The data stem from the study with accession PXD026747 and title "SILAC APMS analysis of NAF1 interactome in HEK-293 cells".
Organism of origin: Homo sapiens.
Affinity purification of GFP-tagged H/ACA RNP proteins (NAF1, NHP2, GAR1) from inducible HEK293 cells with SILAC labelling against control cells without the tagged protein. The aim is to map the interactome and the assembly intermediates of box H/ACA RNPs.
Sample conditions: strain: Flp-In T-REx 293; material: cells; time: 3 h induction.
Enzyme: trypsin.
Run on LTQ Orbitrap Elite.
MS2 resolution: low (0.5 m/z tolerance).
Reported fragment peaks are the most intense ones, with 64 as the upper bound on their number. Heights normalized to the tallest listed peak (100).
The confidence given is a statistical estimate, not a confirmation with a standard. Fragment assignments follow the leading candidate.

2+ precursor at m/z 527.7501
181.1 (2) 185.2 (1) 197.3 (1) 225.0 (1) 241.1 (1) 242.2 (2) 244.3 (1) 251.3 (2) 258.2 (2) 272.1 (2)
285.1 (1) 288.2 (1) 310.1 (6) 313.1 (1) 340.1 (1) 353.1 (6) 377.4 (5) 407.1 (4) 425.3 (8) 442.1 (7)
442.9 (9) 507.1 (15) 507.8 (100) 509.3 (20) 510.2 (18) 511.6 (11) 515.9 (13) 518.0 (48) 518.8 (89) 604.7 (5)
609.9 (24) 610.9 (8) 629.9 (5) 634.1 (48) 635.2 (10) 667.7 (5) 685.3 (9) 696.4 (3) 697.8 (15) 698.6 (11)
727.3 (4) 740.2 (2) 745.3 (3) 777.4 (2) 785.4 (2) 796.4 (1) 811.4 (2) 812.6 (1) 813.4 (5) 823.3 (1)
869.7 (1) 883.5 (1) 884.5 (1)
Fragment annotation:
y2 310.1
b3-NH3 353.1
y3 425.3
p-H2O 2+ 518.8
y5 685.3
b6-H2O 727.3
b6 745.3
y6 813.4
Possible sequences:
- QLQEMDER(+6.02) [medium, 70%]